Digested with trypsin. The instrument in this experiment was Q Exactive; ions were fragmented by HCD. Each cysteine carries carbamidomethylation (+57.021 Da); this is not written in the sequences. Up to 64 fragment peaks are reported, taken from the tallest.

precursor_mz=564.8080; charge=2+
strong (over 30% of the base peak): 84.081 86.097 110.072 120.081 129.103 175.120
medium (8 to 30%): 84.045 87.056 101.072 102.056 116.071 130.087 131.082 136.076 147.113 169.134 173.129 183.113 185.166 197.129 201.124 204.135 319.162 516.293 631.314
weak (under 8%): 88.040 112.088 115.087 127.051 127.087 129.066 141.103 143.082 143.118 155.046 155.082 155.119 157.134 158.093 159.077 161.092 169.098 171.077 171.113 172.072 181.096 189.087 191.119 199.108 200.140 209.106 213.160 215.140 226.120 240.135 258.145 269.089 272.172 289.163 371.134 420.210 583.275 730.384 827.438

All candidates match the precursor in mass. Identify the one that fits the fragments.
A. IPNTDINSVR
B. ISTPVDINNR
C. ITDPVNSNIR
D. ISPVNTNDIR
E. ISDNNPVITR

Choice B (ISTPVDINNR). Ion types: b and y; matched: 1 for A, 7 for B, 2 for C, 2 for D and 2 for E.

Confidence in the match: 99%
Peak identities:
- 175.120: y1 +R
- 289.163: y2 +N
- 516.293: y4 +IN
- 631.314: y5 +D
- 730.384: y6 +V
- 827.438: y7 +P
- 201.124: b2 +IS
- 158.093: y1-NH3
- 183.113: b2-H2O
- 173.129: a2
- 86.097: immonium L/I
- 87.056: immonium N
- 88.040: immonium D
- 112.088: immonium R-NH3